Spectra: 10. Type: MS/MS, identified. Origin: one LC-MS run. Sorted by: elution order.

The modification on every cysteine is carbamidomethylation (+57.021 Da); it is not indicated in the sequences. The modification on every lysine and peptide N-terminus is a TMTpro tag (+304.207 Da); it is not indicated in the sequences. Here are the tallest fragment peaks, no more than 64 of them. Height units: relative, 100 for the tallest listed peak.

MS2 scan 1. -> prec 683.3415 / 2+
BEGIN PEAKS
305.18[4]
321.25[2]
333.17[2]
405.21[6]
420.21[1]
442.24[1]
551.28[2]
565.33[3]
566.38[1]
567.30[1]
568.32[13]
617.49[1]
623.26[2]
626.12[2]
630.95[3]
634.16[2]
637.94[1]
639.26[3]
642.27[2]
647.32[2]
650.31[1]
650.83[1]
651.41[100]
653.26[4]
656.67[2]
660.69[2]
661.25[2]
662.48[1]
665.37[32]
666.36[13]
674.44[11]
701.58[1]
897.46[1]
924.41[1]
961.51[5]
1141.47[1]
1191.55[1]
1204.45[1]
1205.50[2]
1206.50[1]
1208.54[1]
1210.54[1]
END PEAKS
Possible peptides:
  HSGM[Oxidation]IDTER: high
Mods: oxidation on M4
Molecular formula: C49[13C]7H93N15[15N]2O20S
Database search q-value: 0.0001
Species: Streptomyces formicae
Annotated peaks: 405.21 y3, 568.32 b3-H2O, 674.44 precursor-H2O++, 961.51 b6

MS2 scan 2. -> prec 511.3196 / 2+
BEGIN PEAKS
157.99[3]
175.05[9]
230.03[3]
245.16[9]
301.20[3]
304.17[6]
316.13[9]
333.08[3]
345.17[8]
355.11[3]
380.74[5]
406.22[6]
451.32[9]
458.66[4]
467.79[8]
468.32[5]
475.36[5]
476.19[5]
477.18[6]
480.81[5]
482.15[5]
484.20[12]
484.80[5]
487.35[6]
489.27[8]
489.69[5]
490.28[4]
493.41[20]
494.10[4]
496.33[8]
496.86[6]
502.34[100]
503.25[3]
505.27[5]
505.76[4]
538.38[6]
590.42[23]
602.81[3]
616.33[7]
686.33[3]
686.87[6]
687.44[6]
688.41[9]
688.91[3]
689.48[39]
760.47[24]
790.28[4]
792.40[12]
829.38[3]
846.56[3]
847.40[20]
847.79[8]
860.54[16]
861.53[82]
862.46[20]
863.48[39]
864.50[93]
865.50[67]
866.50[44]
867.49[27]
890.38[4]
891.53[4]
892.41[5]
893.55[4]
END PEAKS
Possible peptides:
  TALVASR: very high
Mods: only the fixed ones
Molecular formula: C38[13C]7H81N11[15N]2O13
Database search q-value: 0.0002
Annotated peaks: 175.05 y1, 245.16 y2-NH3, 316.13 y3-NH3, 333.08 y3, 406.22 b1, 477.18 b2, 502.34 precursor-H2O++, 590.42 b3, 616.33 y6, 689.48 b4, 760.47 b5, 847.40 b6

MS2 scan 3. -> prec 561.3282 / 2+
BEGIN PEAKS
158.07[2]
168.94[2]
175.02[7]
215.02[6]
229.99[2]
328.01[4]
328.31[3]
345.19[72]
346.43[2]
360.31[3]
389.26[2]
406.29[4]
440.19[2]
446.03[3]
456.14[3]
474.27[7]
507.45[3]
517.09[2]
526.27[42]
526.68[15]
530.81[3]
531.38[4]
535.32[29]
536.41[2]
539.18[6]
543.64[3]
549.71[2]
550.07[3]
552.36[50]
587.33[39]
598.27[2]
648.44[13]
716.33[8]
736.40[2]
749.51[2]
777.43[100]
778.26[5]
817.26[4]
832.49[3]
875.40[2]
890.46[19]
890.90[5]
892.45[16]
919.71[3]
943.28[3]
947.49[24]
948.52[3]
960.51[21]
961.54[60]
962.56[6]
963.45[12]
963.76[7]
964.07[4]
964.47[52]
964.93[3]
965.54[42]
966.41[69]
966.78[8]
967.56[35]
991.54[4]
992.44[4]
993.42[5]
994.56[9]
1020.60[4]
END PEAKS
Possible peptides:
  TEIEIGR: very high
Mods: only the fixed ones
Molecular formula: C42[13C]7H85N11[15N]2O16
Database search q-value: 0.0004
Annotated peaks: 158.07 y1-NH3, 175.02 y1, 215.02 y2-NH3, 345.19 y3, 406.29 b1, 456.14 y4-H2O, 474.27 y4, 535.32 b2, 536.41 b2 13C, 552.36 precursor-H2O++, 587.33 y5, 648.44 b3, 716.33 y6, 749.51 a4, 777.43 b4, 778.26 b4 13C, 890.46 b5, 947.49 b6, 948.52 b6 13C

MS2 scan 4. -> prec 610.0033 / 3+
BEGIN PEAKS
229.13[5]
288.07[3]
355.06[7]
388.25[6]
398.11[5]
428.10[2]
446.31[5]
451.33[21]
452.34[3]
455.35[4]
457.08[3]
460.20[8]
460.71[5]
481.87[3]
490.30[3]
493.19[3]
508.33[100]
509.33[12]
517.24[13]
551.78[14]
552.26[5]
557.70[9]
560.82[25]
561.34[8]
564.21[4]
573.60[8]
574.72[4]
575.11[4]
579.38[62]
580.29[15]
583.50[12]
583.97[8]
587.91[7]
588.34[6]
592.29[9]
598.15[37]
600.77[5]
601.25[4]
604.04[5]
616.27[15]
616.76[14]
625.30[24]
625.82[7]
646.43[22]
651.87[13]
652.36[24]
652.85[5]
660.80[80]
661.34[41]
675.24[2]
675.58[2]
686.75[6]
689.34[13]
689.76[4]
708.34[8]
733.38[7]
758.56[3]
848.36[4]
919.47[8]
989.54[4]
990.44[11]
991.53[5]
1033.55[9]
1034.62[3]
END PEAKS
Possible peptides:
  ELVSDANSEAGK: very high
Mods: only the fixed ones
Molecular formula: C65[13C]14H132N16[15N]4O28
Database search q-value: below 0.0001
Species: Streptomyces formicae
Annotated peaks: 451.33 y1, 452.34 y1 13C, 455.35 y6++, 460.20 b6++, 490.30 y2-H2O, 508.33 y2, 509.33 y2 13C, 517.24 b7++, 551.78 b8-H2O++, 560.82 b8++, 579.38 y3, 580.29 y3 13C, 592.29 y9++, 616.27 b9-H2O++, 625.30 b9++, 646.43 b3, 651.87 b10-H2O++, 660.80 b10++, 708.34 y4, 733.38 b4, 919.47 b6, 1033.55 b7, 1034.62 b7 13C

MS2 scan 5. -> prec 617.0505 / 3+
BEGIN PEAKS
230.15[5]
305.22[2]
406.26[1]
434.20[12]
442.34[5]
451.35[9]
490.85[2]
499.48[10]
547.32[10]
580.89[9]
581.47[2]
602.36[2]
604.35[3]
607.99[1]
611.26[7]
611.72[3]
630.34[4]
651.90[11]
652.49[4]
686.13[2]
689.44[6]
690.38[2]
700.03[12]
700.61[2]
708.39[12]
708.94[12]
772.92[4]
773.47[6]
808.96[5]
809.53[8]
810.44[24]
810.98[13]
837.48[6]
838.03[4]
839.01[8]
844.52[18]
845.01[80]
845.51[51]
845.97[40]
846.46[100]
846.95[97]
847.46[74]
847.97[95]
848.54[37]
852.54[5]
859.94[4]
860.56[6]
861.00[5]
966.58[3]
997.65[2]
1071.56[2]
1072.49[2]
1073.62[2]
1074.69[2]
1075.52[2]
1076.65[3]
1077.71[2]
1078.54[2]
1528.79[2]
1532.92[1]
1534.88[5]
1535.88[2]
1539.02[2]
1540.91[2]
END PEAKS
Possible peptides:
  EIAAYNKK: high
Mods: only the fixed ones
Molecular formula: C66[13C]21H144N14[15N]6O22
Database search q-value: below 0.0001
Species: Streptomyces formicae
Annotated peaks: 434.20 b1, 442.34 y2++, 451.35 y1, 499.48 y3++, 547.32 b2, 580.89 y4++, 611.26 precursor-H2O+++, 651.90 y6++, 689.44 b4, 690.38 b4 13C, 700.03 b7++, 708.94 y7++, 852.54 b5, 966.58 b6

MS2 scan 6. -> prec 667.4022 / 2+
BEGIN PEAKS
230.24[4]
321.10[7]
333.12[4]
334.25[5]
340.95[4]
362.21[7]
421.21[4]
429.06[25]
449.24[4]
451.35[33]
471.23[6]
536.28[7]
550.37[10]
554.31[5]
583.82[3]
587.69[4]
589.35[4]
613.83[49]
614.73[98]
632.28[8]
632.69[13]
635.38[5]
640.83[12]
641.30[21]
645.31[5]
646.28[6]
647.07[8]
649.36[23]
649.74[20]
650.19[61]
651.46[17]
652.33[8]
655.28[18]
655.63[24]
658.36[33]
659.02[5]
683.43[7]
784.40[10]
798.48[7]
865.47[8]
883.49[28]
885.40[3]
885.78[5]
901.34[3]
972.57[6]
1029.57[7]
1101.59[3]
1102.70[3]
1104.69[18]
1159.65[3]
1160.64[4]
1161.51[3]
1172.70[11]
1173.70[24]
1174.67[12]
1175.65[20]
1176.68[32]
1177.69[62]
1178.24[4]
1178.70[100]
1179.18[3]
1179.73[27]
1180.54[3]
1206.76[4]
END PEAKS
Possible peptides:
  GSSFTVK: high
Mods: only the fixed ones
Molecular formula: C48[13C]14H102N10[15N]4O17
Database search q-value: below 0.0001
Species: Streptomyces formicae
Annotated peaks: 334.25 a1, 362.21 b1, 421.21 a2, 449.24 b2, 451.35 y1, 536.28 b3, 550.37 y2, 651.46 y3, 652.33 y3 13C, 658.36 precursor-H2O++, 683.43 b4, 784.40 b5, 798.48 y4, 865.47 b6-H2O, 883.49 b6, 885.40 y5, 972.57 y6

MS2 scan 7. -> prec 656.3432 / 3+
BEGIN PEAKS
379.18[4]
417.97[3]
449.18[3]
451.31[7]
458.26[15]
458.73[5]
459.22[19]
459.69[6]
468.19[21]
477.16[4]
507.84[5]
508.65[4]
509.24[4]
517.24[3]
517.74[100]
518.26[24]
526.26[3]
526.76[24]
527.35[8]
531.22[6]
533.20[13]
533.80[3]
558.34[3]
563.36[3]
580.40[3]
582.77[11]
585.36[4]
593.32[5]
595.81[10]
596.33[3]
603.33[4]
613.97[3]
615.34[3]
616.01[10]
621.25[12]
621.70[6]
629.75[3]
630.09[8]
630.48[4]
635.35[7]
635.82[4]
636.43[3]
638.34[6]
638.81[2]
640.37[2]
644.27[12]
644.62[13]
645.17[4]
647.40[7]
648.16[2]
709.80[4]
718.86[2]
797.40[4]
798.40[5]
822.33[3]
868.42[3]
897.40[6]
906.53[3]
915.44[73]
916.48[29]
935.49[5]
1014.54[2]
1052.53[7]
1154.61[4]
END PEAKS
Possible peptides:
  NSSSATTVPDTAWLGR: high
Mods: only the fixed ones
Molecular formula: C78[13C]7H136N22[15N]2O29
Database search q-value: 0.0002
Species: Streptomyces formicae
Annotated peaks: 458.26 y8++, 507.84 y9++, 517.74 b8-H2O++, 526.76 b8++, 531.22 y4, 558.34 y10++, 593.32 b3, 644.62 y12++, 915.44 y8, 916.48 y8 13C, 935.49 b7-H2O, 1014.54 y9, 1052.53 b8

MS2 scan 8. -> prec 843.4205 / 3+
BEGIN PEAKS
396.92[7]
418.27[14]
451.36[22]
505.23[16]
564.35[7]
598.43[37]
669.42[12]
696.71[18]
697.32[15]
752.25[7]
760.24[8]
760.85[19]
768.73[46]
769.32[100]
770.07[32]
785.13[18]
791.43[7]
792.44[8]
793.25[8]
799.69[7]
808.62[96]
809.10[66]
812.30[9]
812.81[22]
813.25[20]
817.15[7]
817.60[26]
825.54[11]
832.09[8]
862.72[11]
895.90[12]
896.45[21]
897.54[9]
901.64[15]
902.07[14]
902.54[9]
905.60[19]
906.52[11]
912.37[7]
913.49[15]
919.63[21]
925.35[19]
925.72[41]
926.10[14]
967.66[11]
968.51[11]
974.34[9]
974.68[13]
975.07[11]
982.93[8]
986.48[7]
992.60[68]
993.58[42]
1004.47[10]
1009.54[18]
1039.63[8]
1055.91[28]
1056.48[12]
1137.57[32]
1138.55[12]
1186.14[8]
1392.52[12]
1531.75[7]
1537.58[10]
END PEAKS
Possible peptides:
  YPNLLSPPSDDICYATQNR: high
Mods: only the fixed ones
Molecular formula: C104[13C]7H171N27[15N]2O36S
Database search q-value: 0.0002
Species: Streptomyces formicae
Annotated peaks: 396.92 b4++, 769.32 y13++, 792.44 b4, 808.62 b12++, 812.81 y14++, 905.60 b5, 906.52 b5 13C, 912.37 y7, 925.72 y16++, 982.93 y17++, 992.60 b6, 993.58 b6 13C, 1056.48 b16++

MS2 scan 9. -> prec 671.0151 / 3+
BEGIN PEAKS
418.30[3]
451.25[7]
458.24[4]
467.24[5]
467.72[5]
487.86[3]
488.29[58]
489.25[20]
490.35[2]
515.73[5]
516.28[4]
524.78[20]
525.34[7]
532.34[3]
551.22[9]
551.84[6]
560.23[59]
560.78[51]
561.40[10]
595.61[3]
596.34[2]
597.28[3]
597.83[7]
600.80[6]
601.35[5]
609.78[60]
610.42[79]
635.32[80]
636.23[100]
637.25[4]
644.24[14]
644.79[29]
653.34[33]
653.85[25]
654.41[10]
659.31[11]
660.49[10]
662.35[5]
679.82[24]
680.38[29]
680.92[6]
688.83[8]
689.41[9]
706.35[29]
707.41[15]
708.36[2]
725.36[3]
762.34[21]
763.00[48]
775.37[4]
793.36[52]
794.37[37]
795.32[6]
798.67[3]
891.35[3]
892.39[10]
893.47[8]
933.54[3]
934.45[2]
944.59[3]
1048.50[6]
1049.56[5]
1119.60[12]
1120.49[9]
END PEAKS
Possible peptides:
  LLEDGTDAVSAFPTDR: very high
Mods: only the fixed ones
Molecular formula: C81[13C]7H140N20[15N]2O31
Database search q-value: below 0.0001
Species: Streptomyces formicae
Annotated peaks: 418.30 b1, 488.29 y4, 489.25 y4 13C, 524.78 b7++, 551.22 b8-H2O++, 560.23 b8++, 600.80 b9-H2O++, 609.78 b9++, 635.32 y5, 653.34 b10++, 679.82 b11-H2O++, 688.83 b11++, 706.35 y6, 707.41 y6 13C, 762.34 b12++, 793.36 y7, 892.39 y8, 933.54 b6, 934.45 b6 13C, 1048.50 b7, 1049.56 b7 13C, 1119.60 b8, 1120.49 b8 13C

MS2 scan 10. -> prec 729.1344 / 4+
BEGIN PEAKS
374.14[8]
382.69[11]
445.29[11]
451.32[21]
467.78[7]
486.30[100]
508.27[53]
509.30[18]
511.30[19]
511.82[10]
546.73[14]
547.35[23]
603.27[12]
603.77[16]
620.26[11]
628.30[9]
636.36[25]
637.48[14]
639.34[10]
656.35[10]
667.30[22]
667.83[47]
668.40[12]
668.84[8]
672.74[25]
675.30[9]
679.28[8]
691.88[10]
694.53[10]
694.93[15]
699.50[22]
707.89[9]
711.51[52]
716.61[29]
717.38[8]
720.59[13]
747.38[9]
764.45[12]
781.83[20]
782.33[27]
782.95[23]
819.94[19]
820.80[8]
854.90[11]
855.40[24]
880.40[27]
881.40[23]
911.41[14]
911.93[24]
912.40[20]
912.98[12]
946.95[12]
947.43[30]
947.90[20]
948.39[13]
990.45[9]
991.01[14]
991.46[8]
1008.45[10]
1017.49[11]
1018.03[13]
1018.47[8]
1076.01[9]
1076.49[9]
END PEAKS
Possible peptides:
  FDPDTPLEETMGALASAVQQGK: very high
Mods: only the fixed ones
Molecular formula: C115[13C]14H207N27[15N]4O42S
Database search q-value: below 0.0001
Species: Streptomyces formicae
Annotated peaks: 451.32 y1, 467.78 y6++, 508.27 y2, 509.30 y2 13C, 636.36 y3 or a3, 667.83 y11++, 764.45 y4, 854.90 b13++, 880.40 b5, 911.41 b14++, 912.40 y15++, 947.43 b15++, 990.45 b16++

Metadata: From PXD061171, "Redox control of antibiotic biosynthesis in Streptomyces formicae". The sample comes from Streptomyces formicae. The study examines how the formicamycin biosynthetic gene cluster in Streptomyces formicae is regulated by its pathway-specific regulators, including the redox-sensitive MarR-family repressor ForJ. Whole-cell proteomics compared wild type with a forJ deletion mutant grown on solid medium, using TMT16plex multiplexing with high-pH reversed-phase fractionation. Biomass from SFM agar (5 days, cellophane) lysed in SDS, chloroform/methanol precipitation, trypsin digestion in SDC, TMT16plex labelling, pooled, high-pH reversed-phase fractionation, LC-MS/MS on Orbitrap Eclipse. Sample details: material: whole-cell biomass; medium: SFM agar; time: 5 days growth. Protein cleavage by trypsin. MS/MS on Orbitrap Eclipse, fragmentation by CID. Expect fragment mass errors of up to 0.5 m/z.